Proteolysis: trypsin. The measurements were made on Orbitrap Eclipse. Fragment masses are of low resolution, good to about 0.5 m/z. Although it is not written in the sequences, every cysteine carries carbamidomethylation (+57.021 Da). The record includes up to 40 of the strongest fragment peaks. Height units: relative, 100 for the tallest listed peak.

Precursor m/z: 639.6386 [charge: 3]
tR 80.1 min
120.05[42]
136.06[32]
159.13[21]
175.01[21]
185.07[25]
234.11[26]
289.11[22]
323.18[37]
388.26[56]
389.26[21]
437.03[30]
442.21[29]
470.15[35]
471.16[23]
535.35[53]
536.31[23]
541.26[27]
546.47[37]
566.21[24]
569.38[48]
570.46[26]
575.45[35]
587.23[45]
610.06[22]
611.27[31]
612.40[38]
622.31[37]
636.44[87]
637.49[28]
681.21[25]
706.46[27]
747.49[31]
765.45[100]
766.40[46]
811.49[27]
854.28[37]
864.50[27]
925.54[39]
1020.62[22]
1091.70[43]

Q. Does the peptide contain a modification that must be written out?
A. No reportable modification.

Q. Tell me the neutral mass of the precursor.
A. 1915.894 Da; that is (m/z − 1.00728) times 3.

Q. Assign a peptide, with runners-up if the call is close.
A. EPNFVYSSEVETFVNR
Conf.: 99%

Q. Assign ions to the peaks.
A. 120.05 = imm(F); 136.06 = imm(Y); 289.11 = y2; 323.18 = b3-H2O; 388.26 = y3; 389.26 = y3 M+1; 535.35 = y4; 536.31 = y4 M+1; 541.26 = y9^2+; 587.23 = b5; 636.44 = y5; 637.49 = y5 M+1; 706.46 = y12-H2O^2+; 765.45 = y6; 766.40 = y6 M+1; 864.50 = y7

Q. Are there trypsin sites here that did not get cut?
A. Zero missed sites.

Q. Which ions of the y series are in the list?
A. y2, y3, y4, y5, y6, y7 and y9.